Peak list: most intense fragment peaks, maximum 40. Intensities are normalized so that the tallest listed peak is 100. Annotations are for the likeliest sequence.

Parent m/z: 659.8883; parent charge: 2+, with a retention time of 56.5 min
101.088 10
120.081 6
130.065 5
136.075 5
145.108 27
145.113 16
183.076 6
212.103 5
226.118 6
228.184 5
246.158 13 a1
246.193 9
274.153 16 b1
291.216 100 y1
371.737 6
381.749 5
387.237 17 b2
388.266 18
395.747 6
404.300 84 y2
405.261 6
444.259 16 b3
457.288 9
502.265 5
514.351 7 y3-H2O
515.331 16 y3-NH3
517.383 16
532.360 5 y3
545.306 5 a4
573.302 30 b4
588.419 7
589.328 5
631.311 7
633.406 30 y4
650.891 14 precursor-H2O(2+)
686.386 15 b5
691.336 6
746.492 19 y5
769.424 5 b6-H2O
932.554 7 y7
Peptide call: [iTRAQ4plex]-EIGELTQLK[iTRAQ4plex] - 0.99
Matched intensity: 67%; Cleavages seen: 8 of 8; Protein: Ras suppressor protein 1 (RSU1, Q15404); Location: 175-183

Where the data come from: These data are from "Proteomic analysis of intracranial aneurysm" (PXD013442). Species: Homo sapiens. Sample conditions: material: brain vessel tissue; groups in itraq mix: control and three intracranial aneurysm subgroups (pooled). The peptides come from proteins digested with trypsin. Fragment spectra were generated by HCD and measured on LTQ Orbitrap.